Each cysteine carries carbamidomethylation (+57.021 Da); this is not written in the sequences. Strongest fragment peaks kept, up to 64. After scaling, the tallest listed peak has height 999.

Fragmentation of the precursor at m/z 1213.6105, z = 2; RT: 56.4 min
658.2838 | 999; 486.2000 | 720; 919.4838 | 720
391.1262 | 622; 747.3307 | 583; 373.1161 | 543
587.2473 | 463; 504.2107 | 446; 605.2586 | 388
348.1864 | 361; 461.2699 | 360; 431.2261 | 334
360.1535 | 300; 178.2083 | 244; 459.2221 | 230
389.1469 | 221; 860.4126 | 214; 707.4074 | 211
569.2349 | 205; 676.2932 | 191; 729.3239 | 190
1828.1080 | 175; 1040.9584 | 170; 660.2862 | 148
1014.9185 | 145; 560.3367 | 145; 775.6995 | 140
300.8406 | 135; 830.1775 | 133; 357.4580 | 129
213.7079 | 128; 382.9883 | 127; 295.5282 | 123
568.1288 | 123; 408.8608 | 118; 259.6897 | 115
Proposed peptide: (fo)-M(ox)NTITAAITAVGGYVPDFVLSNK
Probability: 90%
Could also be: none close
Modifications: formylation on the N-terminus and oxidation on M1
Monoisotopic mass: 2425.2199 Da
Intensity explained: 73%
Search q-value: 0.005
Taxon: Flavobacterium johnsoniae
Stretches of unproven order: M1-T3, T9-V15, P16-D17, S21-K23
Ions assigned:
658.2838 | 999 b6-H2O; 486.2000 | 720 b4-H2O; 919.4838 | 720 y8
391.1262 | 622 b3; 747.3307 | 583 b7; 373.1161 | 543 b3-H2O
587.2473 | 463 b5-H2O; 504.2107 | 446 b4; 605.2586 | 388 b5
348.1864 | 361 y3; 461.2699 | 360 y4; 431.2261 | 334 ?
360.1535 | 300 int. PDF; 178.2083 | 244 ?; 459.2221 | 230 int. VPDF
389.1469 | 221 ?; 860.4126 | 214 b8; 707.4074 | 211 y6
569.2349 | 205 ?; 676.2932 | 191 b6; 729.3239 | 190 b7-H2O
1828.1080 | 175 ?; 1040.9584 | 170 ?; 660.2862 | 148 ?
1014.9185 | 145 ?; 560.3367 | 145 y5; 775.6995 | 140 ?
300.8406 | 135 ?; 830.1775 | 133 ?; 357.4580 | 129 ?
213.7079 | 128 ?; 382.9883 | 127 ?; 295.5282 | 123 ?
568.1288 | 123 ?; 408.8608 | 118 ?; 259.6897 | 115 ?

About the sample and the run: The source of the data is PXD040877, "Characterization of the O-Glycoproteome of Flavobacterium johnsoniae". The sample under study is from Flavobacterium johnsoniae UW101. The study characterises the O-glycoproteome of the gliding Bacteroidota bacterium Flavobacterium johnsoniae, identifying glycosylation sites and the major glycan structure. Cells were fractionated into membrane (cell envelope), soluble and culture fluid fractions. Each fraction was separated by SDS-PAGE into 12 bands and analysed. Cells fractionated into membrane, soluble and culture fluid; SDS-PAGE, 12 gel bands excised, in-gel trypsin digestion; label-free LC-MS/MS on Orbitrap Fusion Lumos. Recorded for this sample: strain: UW101; material: soluble fraction; extract: SDS-PAGE gel bands, trypsin digest. Protease: trypsin. Instrument for these spectra: Orbitrap Fusion Lumos.